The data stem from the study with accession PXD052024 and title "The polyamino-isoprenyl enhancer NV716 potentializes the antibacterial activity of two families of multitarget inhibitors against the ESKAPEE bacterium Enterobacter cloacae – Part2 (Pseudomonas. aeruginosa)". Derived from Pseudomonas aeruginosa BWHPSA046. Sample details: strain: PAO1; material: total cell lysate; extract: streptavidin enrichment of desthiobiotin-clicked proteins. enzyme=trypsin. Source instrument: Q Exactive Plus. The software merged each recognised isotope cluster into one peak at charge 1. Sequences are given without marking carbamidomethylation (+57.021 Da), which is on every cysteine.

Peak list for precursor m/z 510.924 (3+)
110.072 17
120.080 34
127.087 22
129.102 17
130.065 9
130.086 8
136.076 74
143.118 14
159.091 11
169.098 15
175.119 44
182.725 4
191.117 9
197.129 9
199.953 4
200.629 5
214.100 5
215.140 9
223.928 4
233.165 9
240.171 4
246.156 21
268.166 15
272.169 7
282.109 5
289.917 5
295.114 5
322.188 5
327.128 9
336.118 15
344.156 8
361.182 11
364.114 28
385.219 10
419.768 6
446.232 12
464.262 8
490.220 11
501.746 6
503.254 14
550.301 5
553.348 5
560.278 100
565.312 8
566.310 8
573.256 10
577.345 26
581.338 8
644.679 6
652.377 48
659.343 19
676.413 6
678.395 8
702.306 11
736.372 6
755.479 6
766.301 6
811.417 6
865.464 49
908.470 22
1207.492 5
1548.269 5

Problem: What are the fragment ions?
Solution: 175.12 y1, 344.16 y3-NH3, 361.18 y3, 385.22 b3, 464.26 b4-H2O, 490.22 y4, 553.35 a5, 581.34 b5, 652.38 b6, 702.31 y6-CH4SO, 766.30 y6

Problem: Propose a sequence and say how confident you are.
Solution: DRLPVALEM(ox)EADR
Probability: 0.99
Could also be: -

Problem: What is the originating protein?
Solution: Insulinase family protein (ALP65_03719, A0A2V4GAK6), residues 130 to 142 (not unique: other genes encoding it, 2).

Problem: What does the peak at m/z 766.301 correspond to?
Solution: What appears at m/z 766.301 is y6, namely the last 6 residues (EMEADR), charge 1+.

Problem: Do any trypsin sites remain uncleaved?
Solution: 1 missed: after R2.

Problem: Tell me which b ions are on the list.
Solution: b3, b5 and b6.